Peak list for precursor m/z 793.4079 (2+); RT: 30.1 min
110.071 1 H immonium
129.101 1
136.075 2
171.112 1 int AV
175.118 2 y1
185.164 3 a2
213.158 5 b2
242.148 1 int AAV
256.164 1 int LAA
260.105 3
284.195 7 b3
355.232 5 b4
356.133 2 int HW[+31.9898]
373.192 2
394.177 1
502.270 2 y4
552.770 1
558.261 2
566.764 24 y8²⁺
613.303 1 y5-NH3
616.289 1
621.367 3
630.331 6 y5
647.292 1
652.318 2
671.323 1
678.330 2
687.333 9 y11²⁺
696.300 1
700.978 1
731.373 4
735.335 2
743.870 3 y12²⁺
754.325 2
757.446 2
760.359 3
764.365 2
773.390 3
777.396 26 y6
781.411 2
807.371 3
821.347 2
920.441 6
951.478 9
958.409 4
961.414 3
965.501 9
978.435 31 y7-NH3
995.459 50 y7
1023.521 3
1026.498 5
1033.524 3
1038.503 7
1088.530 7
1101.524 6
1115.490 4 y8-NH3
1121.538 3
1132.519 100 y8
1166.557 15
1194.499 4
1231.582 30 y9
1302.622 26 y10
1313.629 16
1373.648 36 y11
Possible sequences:
  VLAAVHW[+31.9898]FQNNVR (confidence 90%)
Modifications: dioxidation on W7
Precursor error: -9.4 ppm
Backbone bonds with an ion: 10 of 12

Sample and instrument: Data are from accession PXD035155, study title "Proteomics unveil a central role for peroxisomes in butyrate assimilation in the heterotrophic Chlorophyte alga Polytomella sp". The biological material was derived from Polytomella sp. SAG 198.80. Protein digestion was performed with trypsin. The instrument used was Q Exactive HF.